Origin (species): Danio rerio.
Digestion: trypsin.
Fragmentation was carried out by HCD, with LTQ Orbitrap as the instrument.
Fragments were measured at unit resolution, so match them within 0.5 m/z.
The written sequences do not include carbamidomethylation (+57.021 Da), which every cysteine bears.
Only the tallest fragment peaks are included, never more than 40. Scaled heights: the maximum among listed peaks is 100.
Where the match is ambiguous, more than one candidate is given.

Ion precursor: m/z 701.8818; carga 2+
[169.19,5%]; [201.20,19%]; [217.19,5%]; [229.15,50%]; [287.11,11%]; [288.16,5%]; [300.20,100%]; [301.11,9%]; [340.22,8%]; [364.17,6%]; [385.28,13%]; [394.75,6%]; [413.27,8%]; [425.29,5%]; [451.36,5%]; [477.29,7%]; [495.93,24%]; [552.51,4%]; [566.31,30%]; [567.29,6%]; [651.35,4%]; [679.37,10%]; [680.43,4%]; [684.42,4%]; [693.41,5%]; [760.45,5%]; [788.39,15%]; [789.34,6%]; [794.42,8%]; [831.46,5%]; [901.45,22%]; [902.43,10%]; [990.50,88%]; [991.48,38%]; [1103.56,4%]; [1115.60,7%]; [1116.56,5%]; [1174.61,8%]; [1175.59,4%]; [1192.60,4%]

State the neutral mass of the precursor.
1401.749 Da, found by subtracting 1.00728 from the m/z and multiplying the difference by 2.

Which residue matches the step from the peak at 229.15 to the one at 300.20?
Spacing 71.05 -> alanine (A), residue mass 71.04.

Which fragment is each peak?
mz,ion
201.20,a2
229.15,b2
300.20,b3
340.22,y3
385.28,a4
413.27,b4
451.36,y4-H2O
495.93,y9²⁺
552.51,y10²⁺
566.31,y5
567.29,y5 isotope
679.37,y6
680.43,y6 isotope
794.42,y7
990.50,y9
991.48,y9 isotope
1103.56,y10
1174.61,y11
1175.59,y11 isotope

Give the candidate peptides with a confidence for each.
VEALPVDLPEHIA - 99%

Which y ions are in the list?
y3, y5, y6, y7, y9, y10 and y11.

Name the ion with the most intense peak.
Peak m/z 300.20 -> b3: the first 3 residues (VEA), charge 1+.

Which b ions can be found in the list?
b2, b3 and b4.